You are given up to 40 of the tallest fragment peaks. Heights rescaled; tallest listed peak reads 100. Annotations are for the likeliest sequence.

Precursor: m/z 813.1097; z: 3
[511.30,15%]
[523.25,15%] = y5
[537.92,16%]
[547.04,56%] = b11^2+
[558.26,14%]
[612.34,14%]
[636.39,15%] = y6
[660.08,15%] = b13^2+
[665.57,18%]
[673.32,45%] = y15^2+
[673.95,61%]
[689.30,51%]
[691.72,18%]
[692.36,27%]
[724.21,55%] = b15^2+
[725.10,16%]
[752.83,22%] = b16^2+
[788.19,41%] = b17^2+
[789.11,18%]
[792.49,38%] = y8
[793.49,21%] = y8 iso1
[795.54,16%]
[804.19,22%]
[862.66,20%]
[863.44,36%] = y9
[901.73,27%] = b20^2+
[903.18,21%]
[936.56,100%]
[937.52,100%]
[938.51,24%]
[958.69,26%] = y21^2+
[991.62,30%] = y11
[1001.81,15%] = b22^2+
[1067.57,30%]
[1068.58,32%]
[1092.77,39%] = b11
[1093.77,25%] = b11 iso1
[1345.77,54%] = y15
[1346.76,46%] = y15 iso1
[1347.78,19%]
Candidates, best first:
* KPAKPAATITLPEGAGAAGVLSDSSK (confidence 0.90)
Molecular formula: C106H181N29O36
Monoisotopic mass: 2436.3224 Da
Precursor error: -6.2 ppm
Bonds covered: 10 of 25
Protein match: Uncharacterized protein (CHLRE_17g709700v5, A0A2K3CPH0)
Residues the ladder does not order: K1-P5, A6-L11, P12-E13, G14-A15, G19-V20, D23-K26

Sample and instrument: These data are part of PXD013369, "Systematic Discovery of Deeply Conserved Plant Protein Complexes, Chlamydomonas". Organism of origin: Chlamydomonas reinhardtii. Co-fractionation mass spectrometry (CF-MS) of Chlamydomonas reinhardtii native protein extracts, used to find conserved plant protein complexes. Whole-organism extract of strain UTEX 90 was separated by size exclusion and by ion exchange chromatography. An attempted nuclear extract of the cell-wall-less strain UTEX 2337 was separated by size exclusion. Each fraction was analysed by LC-MS/MS. The sample: run type: fraction series; strain: UTEX 2337 (cell wall-less); material: whole cells; extract: nuclear extract (CelLytic PN kit); method: size exclusion fractionation (BioSep-SEC-s4000), Orbitrap Fusion; fraction: 34. Peptides were generated by digestion with trypsin. Fragment masses are of low resolution, good to about 0.5 m/z.